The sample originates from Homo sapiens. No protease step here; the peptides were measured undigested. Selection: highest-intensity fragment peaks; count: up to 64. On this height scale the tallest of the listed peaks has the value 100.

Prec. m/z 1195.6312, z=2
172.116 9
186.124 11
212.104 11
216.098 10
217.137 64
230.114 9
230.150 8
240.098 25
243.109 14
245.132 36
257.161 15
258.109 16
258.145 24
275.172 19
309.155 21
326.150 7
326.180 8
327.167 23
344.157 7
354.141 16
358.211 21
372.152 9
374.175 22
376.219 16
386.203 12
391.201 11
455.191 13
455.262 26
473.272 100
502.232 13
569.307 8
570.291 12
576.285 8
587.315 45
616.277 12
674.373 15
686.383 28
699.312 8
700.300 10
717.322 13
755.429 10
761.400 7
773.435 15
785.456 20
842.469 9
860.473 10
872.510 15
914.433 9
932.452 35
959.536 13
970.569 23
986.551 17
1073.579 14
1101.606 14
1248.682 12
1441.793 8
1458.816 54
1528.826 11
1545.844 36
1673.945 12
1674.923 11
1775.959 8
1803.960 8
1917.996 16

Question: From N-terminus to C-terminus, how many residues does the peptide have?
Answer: Its length is 21 residues.

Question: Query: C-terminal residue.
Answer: K (lysine).

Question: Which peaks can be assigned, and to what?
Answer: 275.172 [y2], 376.219 [y3], 473.272 [y4], 587.315 [y5], 686.383 [y6], 785.456 [y7], 970.569 [y9], 1101.606 [y10], 1248.682 [y11], 1458.816 [y13], 1545.844 [y14], 773.435 [y14++], 1673.945 [y15], 1073.579 [y19++], 245.132 [b2], 374.175 [b3], 502.232 [b4], 616.277 [b5], 717.322 [b6], 932.452 [b8], 1803.960 [b16], 1917.996 [b17], 257.161 [y2-H2O], 258.145 [y2-NH3], 358.211 [y3-H2O], 455.262 [y4-H2O], 569.307 [y5-H2O], 570.291 [y5-NH3], 1441.793 [y13-NH3], 1528.826 [y14-NH3], 699.312 [b6-H2O], 700.300 [b6-NH3], 914.433 [b8-H2O], 217.137 [a2], 1775.959 [a16], 186.124 [internal GK], 212.104 [internal NP], 216.098 [internal NT], 230.114 [internal TQ], 230.150 [internal TK], 240.098 [internal EQ-H2O], 243.109 [internal QN], 258.109 [internal EQ], 309.155 [internal PTQ-H2O], 327.167 [internal PTQ], 344.157 [internal QNT], 354.141 [internal EQN-H2O], 372.152 [internal EQN], 674.373 [internal PLFMGK]

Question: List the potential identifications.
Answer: MIEQNTKSPLFMGKVVNPTQK
Probability correct: 99%
Competing matches: none